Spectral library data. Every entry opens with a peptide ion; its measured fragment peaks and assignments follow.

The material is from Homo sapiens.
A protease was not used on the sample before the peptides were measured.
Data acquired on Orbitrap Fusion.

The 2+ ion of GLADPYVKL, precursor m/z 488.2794
```text
1. 84.081[10] = imm K-NH3
2. 86.096[49] = imm L/I
3. 120.081[2]
4. 129.102[22]
5. 132.102[8] = y1
6. 136.076[9] = imm Y
7. 141.066[2]
8. 143.118[78] = a2
9. 147.113[1]
10. 159.077[2] = internal AD-CO
11. 171.113[44] = b2
12. 185.092[1] = internal DP-CO
13. 185.129[1] = internal LA
14. 187.071[3] = internal AD
15. 197.129[3]
16. 199.181[2]
17. 213.087[2] = internal DP
18. 227.176[2]
19. 228.171[5] = internal VK
20. 233.129[17] = internal PY-CO
21. 233.150[4]
22. 235.145[1]
23. 242.150[11] = b3
24. 243.171[2] = y2-NH3
25. 260.197[26] = y2
26. 261.124[20] = internal PY
27. 284.124[2] = internal ADP
28. 300.156[3] = internal LAD
29. 357.177[13] = b4
30. 359.265[7] = y3
31. 360.192[11] = internal PYV
32. 371.241[2]
33. 376.151[7] = internal DPY
34. 419.193[3]
35. 442.278[2]
36. 447.188[6] = internal ADPY
37. 475.220[4] = internal DPYV
38. 478.797[1]
39. 506.297[1]
40. 522.330[2] = y4
41. 542.340[2]
42. 546.257[8]
43. 563.319[2]
44. 605.342[2]
45. 617.295[2] = b6
46. 619.382[75] = y5
47. 640.403[1]
48. 641.406[3]
49. 714.380[1]
50. 716.362[21] = b7
51. 724.441[1]
52. 734.408[33] = y6
53. 742.453[5]
54. 748.330[2]
55. 750.388[3]
56. 805.446[100] = y7
57. 825.492[4]
58. 843.500[5]
59. 844.461[7] = b8
60. 918.530[2] = y8
61. 929.548[2]
62. 938.575[7]
63. 957.541[8]
64. 975.553[66] = p
```
Estimated probability: 99%

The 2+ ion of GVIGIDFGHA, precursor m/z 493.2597
```text
1. 84.044[2]
2. 84.080[3]
3. 86.096[72] = imm L/I
4. 110.071[15] = imm H
5. 118.086[3]
6. 120.080[4] = imm F
7. 129.102[27] = a2
8. 132.102[3]
9. 143.118[4] = internal IG-CO
10. 150.066[1]
11. 156.077[1]
12. 157.097[12] = b2
13. 157.133[4]
14. 167.093[3] = internal GH-CO
15. 171.112[5] = internal IG
16. 173.129[2]
17. 173.479[4]
18. 175.086[2]
19. 178.061[2]
20. 185.128[2]
21. 187.144[1]
22. 189.123[2]
23. 195.088[6] = internal GH
24. 201.123[2]
25. 209.103[1] = y2-H2O
26. 223.155[1]
27. 225.160[3]
28. 227.114[15] = y2
29. 228.134[1]
30. 230.138[11]
31. 249.099[1]
32. 270.181[8] = b3
33. 284.135[7] = y3
34. 286.140[2] = internal GID
35. 299.208[2] = a4
36. 327.203[8] = b4
37. 342.157[3] = internal FGH
38. 355.270[2]
39. 399.225[1] = internal IGID
40. 412.292[3] = a5
41. 429.187[2]
42. 431.203[10] = y4
43. 440.287[4] = b5
44. 457.185[2] = internal DFGH
45. 475.266[8]
46. 513.276[1]
47. 546.231[26] = y5
48. 599.295[5]
49. 627.288[7]
50. 630.352[1]
51. 659.315[16] = y6
52. 680.445[2]
53. 687.380[2]
54. 698.328[4] = y7-H2O
55. 716.336[89] = y7
56. 740.374[2]
57. 755.407[2]
58. 767.486[1]
59. 796.499[3]
60. 800.466[6]
61. 829.421[100] = y8
62. 867.540[2]
63. 985.511[27] = p
64. 985.593[6]
```
Estimated probability: 99%

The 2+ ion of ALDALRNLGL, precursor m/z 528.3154
```text
1. 82.180[2]
2. 84.045[5]
3. 84.081[5]
4. 86.097[100] = imm L/I
5. 88.040[3] = imm D
6. 101.071[3]
7. 102.596[2]
8. 110.072[2]
9. 116.456[2]
10. 120.081[13]
11. 129.103[4]
12. 132.103[28] = y1
13. 136.077[3]
14. 143.082[2]
15. 143.118[3]
16. 154.051[5]
17. 157.135[20] = a2
18. 170.838[2]
19. 170.864[2]
20. 173.130[4]
21. 173.479[7]
22. 173.489[3]
23. 185.130[7] = b2
24. 187.145[5]
25. 189.125[7] = y2
26. 190.884[2]
27. 201.124[6] = internal LD-CO
28. 215.141[8]
29. 229.120[4] = internal LD
30. 233.151[14]
31. 235.076[5]
32. 245.187[5]
33. 276.135[3]
34. 300.158[8] = b3
35. 312.194[8]
36. 364.120[5]
37. 406.152[5]
38. 462.696[3]
39. 462.773[4] = b9++
40. 488.275[5]
41. 519.244[5]
42. 520.386[3]
43. 539.859[3]
44. 541.615[3]
45. 555.327[3] = y5-NH3
46. 563.329[3]
47. 568.212[8]
48. 572.356[8] = y5
49. 643.397[3]
50. 685.442[7] = y6
51. 728.443[5]
52. 744.469[6]
53. 754.422[5] = b7
54. 756.480[10] = y7
55. 795.506[5]
56. 811.300[61]
57. 822.360[9]
58. 867.513[11] = b8
59. 871.508[56] = y8
60. 906.371[4]
61. 924.384[21]
62. 924.538[12] = b9
63. 959.670[4]
64. 1055.633[79] = p
```
Estimated probability: 99%

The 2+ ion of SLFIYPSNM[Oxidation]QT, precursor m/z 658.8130
```text
1. 120.065[2] = y1
2. 120.080[24] = imm F
3. 136.075[4] = imm Y
4. 173.128[19] = a2
5. 173.480[2]
6. 185.092[1] = internal PS
7. 201.123[19] = b2
8. 212.103[3]
9. 230.114[5] = y2-H2O
10. 231.097[2] = y2-NH3
11. 233.165[11] = internal LF-CO
12. 248.124[3] = y2
13. 261.160[6] = internal LF
14. 276.101[2] = internal M[Oxidation]Q
15. 281.124[2] = internal PSN-H2O
16. 283.177[2]
17. 299.135[4] = internal PSN
18. 303.170[5]
19. 311.172[2]
20. 319.166[2]
21. 346.176[2]
22. 348.192[36] = b3
23. 360.123[1]
24. 382.172[3]
25. 395.160[2] = y3
26. 433.282[5] = a4
27. 443.264[2] = b4-H2O
28. 446.171[5] = internal PSNM[Oxidation]
29. 461.276[28] = b4
30. 463.197[4]
31. 466.234[2]
32. 509.202[2] = y4
33. 511.255[3]
34. 574.229[9] = internal PSNM[Oxidation]Q
35. 596.234[2] = y5
36. 596.344[10] = a5
37. 598.367[31]
38. 606.329[7] = b5-H2O
39. 609.234[2]
40. 624.339[37] = b5
41. 629.289[7] = y6-CH4SO
42. 631.286[2]
43. 675.276[7] = y6-H2O
44. 676.262[7] = y6-NH3
45. 693.287[100] = y6
46. 713.394[4]
47. 718.375[2]
48. 737.292[3]
49. 775.329[1]
50. 792.352[6] = y7-CH4SO
51. 826.477[7]
52. 838.340[4] = y7-H2O
53. 839.325[4] = y7-NH3
54. 856.349[59] = y7
55. 922.465[2] = b8
56. 939.563[4]
57. 969.433[5] = y8
58. 1069.500[5] = b9
59. 1098.496[2] = y9-H2O
60. 1116.507[2] = y9
61. 1197.558[5] = b10
62. 1297.721[3]
63. 1298.608[19]
64. 1315.736[82]
```
Estimated probability: 99%